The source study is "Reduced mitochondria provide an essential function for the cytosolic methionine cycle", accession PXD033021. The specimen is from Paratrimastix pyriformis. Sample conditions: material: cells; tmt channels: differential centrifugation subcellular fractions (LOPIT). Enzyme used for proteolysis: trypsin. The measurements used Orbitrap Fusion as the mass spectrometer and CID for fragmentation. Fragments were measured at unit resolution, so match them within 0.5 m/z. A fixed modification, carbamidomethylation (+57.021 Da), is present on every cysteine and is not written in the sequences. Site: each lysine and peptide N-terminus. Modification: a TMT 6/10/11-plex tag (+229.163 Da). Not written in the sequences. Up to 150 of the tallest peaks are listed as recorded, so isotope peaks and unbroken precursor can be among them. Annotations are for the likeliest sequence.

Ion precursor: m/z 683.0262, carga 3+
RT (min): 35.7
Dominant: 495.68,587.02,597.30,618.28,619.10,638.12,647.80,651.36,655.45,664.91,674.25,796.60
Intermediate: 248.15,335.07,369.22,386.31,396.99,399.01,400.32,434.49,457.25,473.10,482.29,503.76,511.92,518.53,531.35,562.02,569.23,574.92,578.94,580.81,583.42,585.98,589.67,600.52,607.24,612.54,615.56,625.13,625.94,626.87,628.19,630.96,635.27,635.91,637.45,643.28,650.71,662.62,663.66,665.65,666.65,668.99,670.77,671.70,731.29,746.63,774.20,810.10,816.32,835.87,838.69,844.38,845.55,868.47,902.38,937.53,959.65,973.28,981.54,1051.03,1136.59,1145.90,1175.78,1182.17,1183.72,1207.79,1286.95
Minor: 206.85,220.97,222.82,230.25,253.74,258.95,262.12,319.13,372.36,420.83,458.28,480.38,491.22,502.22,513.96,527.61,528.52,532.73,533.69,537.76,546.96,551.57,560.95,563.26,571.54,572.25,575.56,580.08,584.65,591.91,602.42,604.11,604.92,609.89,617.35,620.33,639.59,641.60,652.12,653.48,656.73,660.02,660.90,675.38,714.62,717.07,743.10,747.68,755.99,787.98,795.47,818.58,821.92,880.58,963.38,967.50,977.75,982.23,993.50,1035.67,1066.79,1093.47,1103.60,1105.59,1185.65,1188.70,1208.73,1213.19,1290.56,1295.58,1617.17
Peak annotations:
b2+ or y7++ 372.36
y4+ 457.25
y4+ 13C 458.28
y9++ 491.22
b4+ 597.30
b10++ 602.42
b5-NH3+ 651.36
b12++ or y14-H2O++ 717.07
y16++ 838.69
y8+ 844.38
y9+ 981.54
b10-H2O+ 1185.65
Proposed peptide: AAPQAQAQAHTQSAPQGR (strong)
Modifications: only the fixed ones; Calculated monoisotopic mass: 2046.0558 Da; Precursor mass error: +0.5 ppm; Share of listed intensity explained: 12%; Backbone bonds with an ion: 5 of 17; Measured neutral mass: 2046.057 Da